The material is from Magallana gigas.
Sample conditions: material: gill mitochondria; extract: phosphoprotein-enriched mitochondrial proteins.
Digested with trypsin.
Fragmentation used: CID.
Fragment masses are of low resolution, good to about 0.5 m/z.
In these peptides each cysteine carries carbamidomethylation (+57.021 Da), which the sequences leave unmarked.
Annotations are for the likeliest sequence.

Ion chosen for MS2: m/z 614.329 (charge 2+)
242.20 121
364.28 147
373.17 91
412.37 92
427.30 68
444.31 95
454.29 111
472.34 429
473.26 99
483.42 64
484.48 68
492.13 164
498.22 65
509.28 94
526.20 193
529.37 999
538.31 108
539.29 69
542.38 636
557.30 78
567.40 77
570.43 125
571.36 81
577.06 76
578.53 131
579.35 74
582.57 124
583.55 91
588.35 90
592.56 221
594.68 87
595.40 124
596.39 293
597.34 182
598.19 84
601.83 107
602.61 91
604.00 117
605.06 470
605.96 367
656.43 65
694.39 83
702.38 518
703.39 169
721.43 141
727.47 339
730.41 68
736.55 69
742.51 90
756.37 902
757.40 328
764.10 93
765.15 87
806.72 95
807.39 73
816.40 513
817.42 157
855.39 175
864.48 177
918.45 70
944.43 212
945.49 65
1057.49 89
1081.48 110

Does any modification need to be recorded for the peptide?
No, there is none to report.

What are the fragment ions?
364.28,y(3)
492.13,y(4)
702.38,y(6)
816.40,y(7)
944.43,y(8)
1057.49,y(9)
529.37,y(9)++
412.37,b(4)
526.20,b(5)
736.55,b(7)
864.48,b(8)
1081.48,b(10)
588.35,y(5)-NH3
509.28,b(5)-NH3
498.22,a(5)
703.39,y(6) iso1
817.42,y(7) iso1
945.49,y(8) iso1

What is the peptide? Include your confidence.
AVLQNPLQGCK
Probability correct: 0.99

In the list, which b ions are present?
b4, b5, b7, b8 and b10.

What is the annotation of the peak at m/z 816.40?
m/z 816.40 is due to y(7), that is, the last 7 residues (NPLQGCK), charge 1+.